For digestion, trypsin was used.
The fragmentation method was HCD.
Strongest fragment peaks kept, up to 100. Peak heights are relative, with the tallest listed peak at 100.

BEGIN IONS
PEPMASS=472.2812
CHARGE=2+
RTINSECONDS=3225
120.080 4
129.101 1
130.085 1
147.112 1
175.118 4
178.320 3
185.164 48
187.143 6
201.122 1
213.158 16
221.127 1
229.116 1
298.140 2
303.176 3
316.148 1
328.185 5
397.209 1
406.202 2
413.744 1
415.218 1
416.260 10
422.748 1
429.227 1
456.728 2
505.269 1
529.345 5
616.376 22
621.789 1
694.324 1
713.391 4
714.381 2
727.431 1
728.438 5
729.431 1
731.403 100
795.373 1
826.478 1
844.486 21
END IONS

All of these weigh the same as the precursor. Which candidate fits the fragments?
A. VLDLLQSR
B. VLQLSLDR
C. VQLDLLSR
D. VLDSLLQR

(D)
In terms of matched b and y ions, the counts are 7 for A, 5 for B, 3 for C and 11 for D.

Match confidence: 99%
Peak identities: 731.403 y6 | 185.164 a2 | 616.376 y5 | 844.486 y7 | 213.158 b2 | 416.260 y3 | 529.345 y4 | 328.185 b3 | 175.118 y1 | 713.391 y6-H2O | 303.176 y2 | 714.381 y6-NH3 | 298.140 int. LDS-H2O | 826.478 y7-H2O | 422.748 y7^2 | 229.116 int. LD | 413.744 y7-H2O^2 | 316.148 int. LDS | 415.218 b4 | 201.122 int. SL | 397.209 b4-H2O